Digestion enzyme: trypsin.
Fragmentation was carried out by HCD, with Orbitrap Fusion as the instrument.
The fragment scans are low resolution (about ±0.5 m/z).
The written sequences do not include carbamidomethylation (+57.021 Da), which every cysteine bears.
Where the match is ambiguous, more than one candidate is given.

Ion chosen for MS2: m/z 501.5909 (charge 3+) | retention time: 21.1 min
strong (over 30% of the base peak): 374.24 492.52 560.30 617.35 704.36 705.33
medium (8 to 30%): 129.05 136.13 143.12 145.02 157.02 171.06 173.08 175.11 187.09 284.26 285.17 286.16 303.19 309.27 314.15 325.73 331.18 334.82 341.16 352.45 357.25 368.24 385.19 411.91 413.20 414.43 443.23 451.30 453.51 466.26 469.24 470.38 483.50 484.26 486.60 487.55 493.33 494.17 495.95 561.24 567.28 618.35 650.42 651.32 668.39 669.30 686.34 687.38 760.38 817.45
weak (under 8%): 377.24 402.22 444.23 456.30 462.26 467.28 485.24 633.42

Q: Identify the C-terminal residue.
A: R, that is, arginine.

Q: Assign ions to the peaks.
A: {"175.11": "y1", "303.19": "y2", "374.24": "y3", "560.30": "y5", "617.35": "y6", "309.27": "y6 2+", "704.36": "y7", "817.45": "y8", "413.20": "b4", "484.26": "b5", "686.34": "b7", "286.16": "y2-NH3", "466.26": "b5-H2O", "567.28": "b6-H2O", "668.39": "b7-H2O", "385.19": "a4", "456.30": "a5", "157.02": "b2 or y1-H2O", "561.24": "y5 13C", "618.35": "y6 13C", "669.30": "b7-H2O 13C", "687.38": "b7 13C", "705.33": "y7 13C"}

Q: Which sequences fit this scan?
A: VGQQATTLSGGEAQR, 0.99

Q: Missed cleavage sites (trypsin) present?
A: None.

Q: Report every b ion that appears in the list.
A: b4, b5 and b7.

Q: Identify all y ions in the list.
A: y1, y2, y3, y5, y6, y7 and y8.